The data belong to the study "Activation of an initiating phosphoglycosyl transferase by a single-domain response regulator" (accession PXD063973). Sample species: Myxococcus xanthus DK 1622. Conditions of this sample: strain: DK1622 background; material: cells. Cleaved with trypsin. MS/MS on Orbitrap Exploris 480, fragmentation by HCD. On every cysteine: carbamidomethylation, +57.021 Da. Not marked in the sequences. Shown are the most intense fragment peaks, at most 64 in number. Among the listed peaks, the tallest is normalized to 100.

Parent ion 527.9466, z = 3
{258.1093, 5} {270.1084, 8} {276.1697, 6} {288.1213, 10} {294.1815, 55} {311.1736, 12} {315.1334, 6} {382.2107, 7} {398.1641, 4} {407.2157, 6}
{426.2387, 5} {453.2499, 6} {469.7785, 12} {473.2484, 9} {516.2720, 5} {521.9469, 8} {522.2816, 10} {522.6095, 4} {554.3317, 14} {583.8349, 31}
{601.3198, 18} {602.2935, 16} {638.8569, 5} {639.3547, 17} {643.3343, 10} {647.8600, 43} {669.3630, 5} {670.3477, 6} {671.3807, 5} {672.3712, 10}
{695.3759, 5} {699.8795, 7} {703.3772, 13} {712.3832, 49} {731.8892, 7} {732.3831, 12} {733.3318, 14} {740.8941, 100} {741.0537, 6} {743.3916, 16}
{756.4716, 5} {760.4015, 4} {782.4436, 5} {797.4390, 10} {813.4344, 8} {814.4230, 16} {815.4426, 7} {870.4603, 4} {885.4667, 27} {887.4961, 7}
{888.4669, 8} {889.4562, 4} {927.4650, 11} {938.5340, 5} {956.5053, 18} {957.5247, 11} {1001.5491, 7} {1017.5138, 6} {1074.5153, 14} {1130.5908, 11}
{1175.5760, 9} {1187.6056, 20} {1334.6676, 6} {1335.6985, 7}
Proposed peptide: TGEQIDRLDFIFK 99%
PTMs: none; Molecular formula: C72H112N18O22; Calculated monoisotopic mass: 1580.8199 Da; Cleavages seen: 10 of 12; Protein: Uncharacterized protein (MXAN_4070, Q1D525); Position in protein: 130-142; Protein's organism: Myxococcus xanthus; Order not fixed by the main ion series: I5-D6, F12-K13
Annotated peaks:
258.1093	int EQ
270.1084	b3-H2O
276.1697	y2-H2O
288.1213	b3
294.1815	y2
398.1641	b4-H2O
469.7785	y7 2+
521.9469	precursor-H2O 3+
522.2816	precursor-NH3 3+
554.3317	y4
583.8349	y9 2+
638.8569	y10-H2O 2+
639.3547	y10-NH3 2+
647.8600	y10 2+
669.3630	y5
703.3772	y11-H2O 2+
712.3832	y11 2+
731.8892	y12-H2O 2+
732.3831	y12-NH3 2+
740.8941	y12 2+
782.4436	y6
938.5340	y7
1175.5760	b10